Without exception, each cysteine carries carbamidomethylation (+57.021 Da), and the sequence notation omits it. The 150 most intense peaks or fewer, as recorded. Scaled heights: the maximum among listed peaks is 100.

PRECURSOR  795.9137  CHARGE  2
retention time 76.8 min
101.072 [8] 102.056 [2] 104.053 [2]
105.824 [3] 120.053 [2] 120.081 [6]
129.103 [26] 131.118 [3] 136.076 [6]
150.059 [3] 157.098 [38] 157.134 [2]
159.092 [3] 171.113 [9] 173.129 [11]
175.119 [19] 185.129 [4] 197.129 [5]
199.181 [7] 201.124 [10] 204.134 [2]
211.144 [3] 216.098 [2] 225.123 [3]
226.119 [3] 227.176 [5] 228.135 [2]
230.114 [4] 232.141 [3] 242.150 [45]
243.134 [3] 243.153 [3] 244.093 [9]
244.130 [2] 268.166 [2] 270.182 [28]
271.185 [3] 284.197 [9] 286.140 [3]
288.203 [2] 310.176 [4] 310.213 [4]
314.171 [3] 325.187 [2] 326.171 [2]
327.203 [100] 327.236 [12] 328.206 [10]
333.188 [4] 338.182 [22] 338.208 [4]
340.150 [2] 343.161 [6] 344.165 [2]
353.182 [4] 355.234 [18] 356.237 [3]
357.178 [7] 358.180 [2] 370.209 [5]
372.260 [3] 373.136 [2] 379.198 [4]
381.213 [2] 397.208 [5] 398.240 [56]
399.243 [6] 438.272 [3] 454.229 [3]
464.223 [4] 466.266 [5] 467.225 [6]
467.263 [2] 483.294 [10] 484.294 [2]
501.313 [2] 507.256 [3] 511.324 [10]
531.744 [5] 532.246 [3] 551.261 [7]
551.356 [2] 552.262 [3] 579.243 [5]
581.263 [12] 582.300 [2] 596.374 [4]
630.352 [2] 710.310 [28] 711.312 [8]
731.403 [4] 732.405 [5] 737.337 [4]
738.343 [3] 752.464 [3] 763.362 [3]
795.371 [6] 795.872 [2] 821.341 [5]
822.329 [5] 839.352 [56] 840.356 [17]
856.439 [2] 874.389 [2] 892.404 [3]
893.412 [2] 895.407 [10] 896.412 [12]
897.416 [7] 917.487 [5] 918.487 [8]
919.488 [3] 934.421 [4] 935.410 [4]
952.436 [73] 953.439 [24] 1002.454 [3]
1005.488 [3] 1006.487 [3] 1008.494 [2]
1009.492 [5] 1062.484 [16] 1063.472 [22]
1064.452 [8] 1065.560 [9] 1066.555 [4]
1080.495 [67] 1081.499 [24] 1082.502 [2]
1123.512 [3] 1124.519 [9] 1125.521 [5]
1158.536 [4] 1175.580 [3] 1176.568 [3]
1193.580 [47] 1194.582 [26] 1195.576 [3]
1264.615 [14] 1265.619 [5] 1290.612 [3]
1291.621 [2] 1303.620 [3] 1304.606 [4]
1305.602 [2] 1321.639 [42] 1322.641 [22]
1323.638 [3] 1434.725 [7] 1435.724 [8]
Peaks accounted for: 175.119 is y1; 338.182 is y2; 467.225 is y3; 581.263 is y4; 710.310 is y5; 839.352 is y6; 952.436 is y7; 1080.495 is y8; 1193.580 is y9; 1264.615 is y10; 1321.639 is y11; 1434.725 is y12; 157.098 is b1; 270.182 is b2; 327.203 is b3; 398.240 is b4; 511.324 is b5; 752.464 is b7; 821.341 is y6-H2O; 822.329 is y6-NH3; 934.421 is y7-H2O; 935.410 is y7-NH3; 1062.484 is y8-H2O; 1063.472 is y8-NH3; 531.744 is y8-H2O^2; 1175.580 is y9-H2O; 1303.620 is y11-H2O; 1304.606 is y11-NH3; 129.103 is a1; 157.134 is internal-AL-CO; 171.113 is internal-LG; 185.129 is internal-AL; 216.098 is internal-EN-CO; 225.123 is internal-LE-H2O; 242.150 is internal-LQ; 243.134 is internal-LE; 244.093 is internal-EN; 355.234 is internal-LQL; 370.209 is internal-GALQ; 373.136 is internal-EEN; 101.072 is immonium Q; 102.056 is immonium E; 136.076 is immonium Y; 243.153 is internal-LQ isotope; 271.185 is b2 isotope; 328.206 is b3 isotope; 356.237 is internal-LQL isotope; 399.243 is b4 isotope; 532.246 is y8-H2O^2 isotope; 711.312 is y5 isotope; 840.356 is y6 isotope; 953.439 is y7 isotope; 1081.499 is y8 isotope; 1082.502 is y8 2nd isotope; 1194.582 is y9 isotope; 1195.576 is y9 2nd isotope; 1265.619 is y10 isotope; 1305.602 is y11-NH3 isotope; 1322.641 is y11 isotope; 1323.638 is y11 2nd isotope; 1435.724 is y12 isotope
Top candidate: (carb)-LLGALQLEENEYR, fairly high
Molecular formula: C69H111N19O24
Calculated mass: 1589.8049 Da
Error: +5.0 ppm
Matched intensity: 73%
Cleavages seen: 12 of 12
Source protein: Myosin heavy chain, striated muscle-like isoform X1 (LOC116299520, A0A6P8IE54)
Location: 735-747
Observed mass: 1589.813 Da
Residues the ladder does not order: none

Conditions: Organism: Actinia fragacea. Conditions of this sample: extract: SDT buffer protein extract, trypsin digest. Protein digestion was performed with trypsin. How were the spectra acquired? On Q Exactive HF, using HCD.